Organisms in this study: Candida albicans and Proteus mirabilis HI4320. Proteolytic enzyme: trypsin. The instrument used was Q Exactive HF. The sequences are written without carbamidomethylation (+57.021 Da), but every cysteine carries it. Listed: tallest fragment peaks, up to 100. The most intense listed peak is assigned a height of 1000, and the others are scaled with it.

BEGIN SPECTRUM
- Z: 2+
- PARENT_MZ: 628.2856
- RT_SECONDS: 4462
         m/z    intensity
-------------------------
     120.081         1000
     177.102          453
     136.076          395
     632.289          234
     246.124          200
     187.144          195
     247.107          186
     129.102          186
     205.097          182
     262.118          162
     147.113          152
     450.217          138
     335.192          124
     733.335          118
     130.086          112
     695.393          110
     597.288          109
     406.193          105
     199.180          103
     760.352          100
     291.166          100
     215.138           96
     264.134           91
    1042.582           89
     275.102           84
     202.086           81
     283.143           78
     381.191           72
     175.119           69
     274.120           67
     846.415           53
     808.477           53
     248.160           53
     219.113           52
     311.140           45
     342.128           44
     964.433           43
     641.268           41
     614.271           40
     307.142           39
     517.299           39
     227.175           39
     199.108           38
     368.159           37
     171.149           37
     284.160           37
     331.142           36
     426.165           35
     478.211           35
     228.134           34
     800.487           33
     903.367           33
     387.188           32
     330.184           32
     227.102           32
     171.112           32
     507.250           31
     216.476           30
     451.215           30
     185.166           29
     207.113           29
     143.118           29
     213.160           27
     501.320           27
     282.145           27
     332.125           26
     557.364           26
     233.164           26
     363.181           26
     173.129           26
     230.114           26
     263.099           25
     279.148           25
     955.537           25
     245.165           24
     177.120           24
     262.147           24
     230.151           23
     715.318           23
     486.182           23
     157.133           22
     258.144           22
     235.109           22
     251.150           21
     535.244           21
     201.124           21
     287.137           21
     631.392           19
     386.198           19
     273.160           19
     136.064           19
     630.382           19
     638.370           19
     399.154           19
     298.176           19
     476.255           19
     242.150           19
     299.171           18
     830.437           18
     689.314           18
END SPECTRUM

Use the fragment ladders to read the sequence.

The 2+ precursor at m/z 628.2856 corresponds to a neutral mass of 1254.557 Da.

y ladder, starting at 19.018 for water plus a proton, read from the C-terminus:
y1 147.113: +128.095 = K
y2 248.160: +101.047 = T
y3 335.192: +87.032 = S
y4 450.217: +115.025 = D
y5 597.288: +147.071 = F
y6 760.352: +163.064 = Y
y8 964.433: +204.081 = tentatively F + G, order unknown
From the last y ion to the whole peptide (MH+): 291.13 = tentatively Q + Y, order unknown

What the steps support is [gap 291.13][gap 204.081]YFDSTK; they leave the rest open.

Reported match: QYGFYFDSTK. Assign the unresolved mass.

291.13: QY, 291.122 by calculation
204.081: GF, 204.090 by calculation
Total: 1254.556 Da calculated, 1254.557 Da from the precursor.

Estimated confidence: 99%
What each peak is:
120.08 Imm-F
129.10 y1-H2O+
130.09 y1-NH3+
136.08 Imm-Y
147.11 y1+
230.15 y2-H2O+
248.16 y2+
264.13 a2+
274.12 b2-H2O+
275.10 b2-NH3+
331.14 b3-H2O+
332.13 b3-NH3+
335.19 y3+
368.16 int. YGF
426.17 int. YFD
450.22 y4+
478.21 b4-H2O+
597.29 y5+
641.27 b5-H2O+
760.35 y6+
903.37 b7-H2O+
964.43 y8+
Likely interfering peptide: GFGFITPEDGSK [z=2] - b2+ 205.10, b3+ 262.12, y3+ 291.17, y4+ 406.19, y6+ 632.29, y7+ 733.34, y8+ 846.42